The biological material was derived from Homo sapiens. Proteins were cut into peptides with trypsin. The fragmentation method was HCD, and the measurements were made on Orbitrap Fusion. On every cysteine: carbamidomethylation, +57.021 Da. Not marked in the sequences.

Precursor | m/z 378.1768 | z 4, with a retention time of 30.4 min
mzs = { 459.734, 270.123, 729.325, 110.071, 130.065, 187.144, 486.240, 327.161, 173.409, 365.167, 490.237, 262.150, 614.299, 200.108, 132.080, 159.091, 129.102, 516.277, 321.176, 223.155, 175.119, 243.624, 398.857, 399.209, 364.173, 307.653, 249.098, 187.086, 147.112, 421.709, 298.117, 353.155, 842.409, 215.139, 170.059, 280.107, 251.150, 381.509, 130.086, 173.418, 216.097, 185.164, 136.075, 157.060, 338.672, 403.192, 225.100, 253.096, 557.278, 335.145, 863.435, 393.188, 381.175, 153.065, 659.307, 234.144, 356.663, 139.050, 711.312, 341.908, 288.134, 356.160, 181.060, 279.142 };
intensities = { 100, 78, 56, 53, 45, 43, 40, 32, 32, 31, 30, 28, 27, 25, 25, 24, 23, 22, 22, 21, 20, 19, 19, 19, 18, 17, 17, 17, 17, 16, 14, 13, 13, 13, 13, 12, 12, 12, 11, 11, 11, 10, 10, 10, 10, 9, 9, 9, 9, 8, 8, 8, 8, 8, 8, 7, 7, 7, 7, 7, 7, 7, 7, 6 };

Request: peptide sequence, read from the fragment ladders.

With a charge of 4+, the precursor at m/z 378.1768 amounts to 1508.678 Da as a neutral molecule.

Stepping through the y ions from the C-terminus, beginning from water plus a proton (19.018):
y1 175.119: +156.101 = R
y2 262.150: +87.031 = S
y3 399.209: +137.059 = H
y4 486.240: +87.031 = S
y5 557.278: +71.038 = A
y6 614.299: +57.021 = G
y7 729.325: +115.026 = a mass that would fit D
y8 842.409: +113.084 = L/I
Last y ion to MH+: 667.28 = a stretch that the mass alone does not identify

These singly charged ions give only part of the sequence: <gap 667.28>L<gap 115.026>GASHSR. Each L may be isoleucine.

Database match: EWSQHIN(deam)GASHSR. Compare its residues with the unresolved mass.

667.28 = EWSQH (calculated 667.271)
115.026 = N(deam) (calculated 115.027)
Peptide mass: 1508.676 Da (calculated).

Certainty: 0.99
Explained peaks: 110.071 -> imm H | 159.091 -> imm W | 175.119 -> y1 | 200.108 -> y3(2+) | 216.097 -> internal-SQ | 223.155 -> internal-HI-28 | 225.100 -> internal-SH | 243.624 -> y4(2+) | 251.150 -> internal-HI | 262.150 -> y2 | 279.142 -> y5(2+) | 288.134 -> a2 | 298.117 -> b2-18 | 307.653 -> y6(2+) | 327.161 -> y9(3+) | 335.145 -> internal-SQH-18 | 353.155 -> internal-SQH | 356.160 -> y7-18(2+) | 365.167 -> y7(2+) | 398.857 -> y11(3+) | 399.209 -> y3 | 421.709 -> y8(2+) | 486.240 -> y4 | 490.237 -> y9(2+) | 557.278 -> y5 | 614.299 -> y6 | 711.312 -> y7-18 | 729.325 -> y7 | 842.409 -> y8